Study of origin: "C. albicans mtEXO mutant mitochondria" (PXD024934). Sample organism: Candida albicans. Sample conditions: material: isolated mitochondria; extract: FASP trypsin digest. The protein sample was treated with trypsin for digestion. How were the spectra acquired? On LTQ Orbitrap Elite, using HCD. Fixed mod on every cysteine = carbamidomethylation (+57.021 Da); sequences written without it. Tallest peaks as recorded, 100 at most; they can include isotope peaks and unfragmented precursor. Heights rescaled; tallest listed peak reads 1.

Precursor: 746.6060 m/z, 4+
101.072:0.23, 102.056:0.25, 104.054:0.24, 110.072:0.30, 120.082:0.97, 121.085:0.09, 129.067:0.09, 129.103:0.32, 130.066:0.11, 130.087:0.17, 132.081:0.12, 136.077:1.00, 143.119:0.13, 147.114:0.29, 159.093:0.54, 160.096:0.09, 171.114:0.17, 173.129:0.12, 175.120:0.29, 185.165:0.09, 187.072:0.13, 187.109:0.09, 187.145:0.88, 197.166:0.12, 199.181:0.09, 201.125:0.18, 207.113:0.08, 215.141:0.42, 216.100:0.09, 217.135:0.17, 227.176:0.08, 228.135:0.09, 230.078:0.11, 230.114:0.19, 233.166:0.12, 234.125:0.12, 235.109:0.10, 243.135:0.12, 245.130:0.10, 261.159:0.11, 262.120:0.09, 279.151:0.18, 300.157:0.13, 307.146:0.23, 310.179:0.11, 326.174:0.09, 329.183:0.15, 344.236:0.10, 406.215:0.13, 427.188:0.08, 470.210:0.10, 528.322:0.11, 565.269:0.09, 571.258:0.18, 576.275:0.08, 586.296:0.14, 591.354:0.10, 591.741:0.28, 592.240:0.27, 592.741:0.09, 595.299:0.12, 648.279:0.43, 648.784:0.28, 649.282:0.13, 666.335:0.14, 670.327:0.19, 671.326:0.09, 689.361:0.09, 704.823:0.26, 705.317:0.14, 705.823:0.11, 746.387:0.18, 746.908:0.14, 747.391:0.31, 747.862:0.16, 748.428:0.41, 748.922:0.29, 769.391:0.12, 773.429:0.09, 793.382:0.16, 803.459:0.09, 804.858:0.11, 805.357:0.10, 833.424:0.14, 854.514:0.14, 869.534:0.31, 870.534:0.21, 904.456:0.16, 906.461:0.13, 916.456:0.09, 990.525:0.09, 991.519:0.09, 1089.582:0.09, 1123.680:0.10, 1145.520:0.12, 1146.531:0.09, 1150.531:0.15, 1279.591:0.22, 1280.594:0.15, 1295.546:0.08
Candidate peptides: {"YHNMHAESPDLIMSLVNDFVVTCYK": 0.90}
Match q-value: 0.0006; Protein match: AB hydrolase-1 domain-containing protein (CAALFM_C208390WA, Q59K70); Observed mass: 2982.395 Da; Order not fixed by the main ion series: Y1-D10, M13-V16, N17-D18
Matched peaks: 136.077 -> Y immonium, 120.082 -> F immonium, 648.279 -> b11^2+, 129.103 -> y1-H2O, 110.072 -> H immonium, 147.114 -> y1, 648.784 -> b11^2+ 13C, 591.741 -> b10^2+, 592.240 -> b10^2+ 13C, 704.823 -> b12^2+, 102.056 -> E immonium, 104.054 -> M immonium, 670.327 -> y5, 571.258 -> y4, 130.087 -> y1-NH3, 649.282 -> b11^2+ 13C2, 769.391 -> y6, 1145.520 -> y9, 804.858 -> b14-H2O^2+, 310.179 -> y2, 805.357 -> b14-H2O^2+ 13C, 470.210 -> y3, 326.174 -> int PDL, 1146.531 -> y9 13C, 592.741 -> b10^2+ 13C2, 916.456 -> y7, 671.326 -> y5 13C, 121.085 -> F immonium 13C, 1295.546 -> b11